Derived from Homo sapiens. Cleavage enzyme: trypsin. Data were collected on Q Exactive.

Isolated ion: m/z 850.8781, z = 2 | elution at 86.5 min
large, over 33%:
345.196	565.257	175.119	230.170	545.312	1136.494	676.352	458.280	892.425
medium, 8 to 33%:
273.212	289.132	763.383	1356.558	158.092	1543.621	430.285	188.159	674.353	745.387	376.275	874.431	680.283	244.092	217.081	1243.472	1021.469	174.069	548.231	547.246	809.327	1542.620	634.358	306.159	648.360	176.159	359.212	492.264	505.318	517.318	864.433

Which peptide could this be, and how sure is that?
* [TMT6plex]-DLSMSEEDQMMR 99%

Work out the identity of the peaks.
y1 at 175.119, y2 at 306.159, y4 at 565.257, y5 at 680.283, y6 at 809.327, y10 at 1243.472, y11 at 1356.558, b1 at 345.196, b2 at 458.280, b3 at 545.312, b4 at 676.352, b5 at 763.383, b6 at 892.425, b7 at 1021.469, b8 at 1136.494, y1-NH3 at 158.092, y2-NH3 at 289.132, y4-H2O at 547.246, y4-NH3 at 548.231, a2 at 430.285, a3 at 517.318, a4 at 648.360, a6 at 864.433, SE internal at 217.081, DQ internal at 244.092, cleaved tag at 230.170

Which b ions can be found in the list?
b1, b2, b3, b4, b5, b6, b7 and b8.

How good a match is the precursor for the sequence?
The calculated m/z equals 850.8782; accordingly, the error equals -0.1 ppm.

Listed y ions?
y1, y2, y4, y5, y6, y10 and y11.

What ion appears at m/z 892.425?
Ion b6 is the peak at m/z 892.425: the first 6 residues (DLSMSE), charge 1+.